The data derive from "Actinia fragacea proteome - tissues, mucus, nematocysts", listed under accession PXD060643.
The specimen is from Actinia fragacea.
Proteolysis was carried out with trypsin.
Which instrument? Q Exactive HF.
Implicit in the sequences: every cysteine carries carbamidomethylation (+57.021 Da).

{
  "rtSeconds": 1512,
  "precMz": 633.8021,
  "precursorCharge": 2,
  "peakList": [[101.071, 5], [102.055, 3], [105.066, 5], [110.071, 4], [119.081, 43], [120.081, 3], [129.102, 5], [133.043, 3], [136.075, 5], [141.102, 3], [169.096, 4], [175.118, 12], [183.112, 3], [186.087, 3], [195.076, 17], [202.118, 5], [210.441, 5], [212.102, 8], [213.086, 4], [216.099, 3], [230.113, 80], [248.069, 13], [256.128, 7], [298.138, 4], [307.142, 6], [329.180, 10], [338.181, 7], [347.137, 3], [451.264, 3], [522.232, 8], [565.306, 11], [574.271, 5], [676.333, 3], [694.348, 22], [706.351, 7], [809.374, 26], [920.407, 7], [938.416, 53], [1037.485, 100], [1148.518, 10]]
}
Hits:
1) TQVEDENLYR | confident
Mods: none | Calculated mass: 1265.5888 Da | Error: +0.7 ppm | Matched intensity: 72% | Bonds covered: 8 of 9 | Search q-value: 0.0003 | Protein: Fimbrin (LOC116306387, A0A6P8J2J9) | Residues the ladder does not order: T1-Q2
Peak labels:
y8 1037.485
b2 230.113
y7 938.416
y6 809.374
y5 694.348
y1 175.118
y4 565.306
y9-NH3 1148.518
b3 329.180
b2-H2O 212.102
y7-H2O 920.407
y2 338.181
y9-H2O++ 574.271
Imm-Y 136.075
Imm-Q 101.071
a2 202.118
b2-NH3 213.086
Imm-E 102.055
y3 451.264
y5-H2O 676.333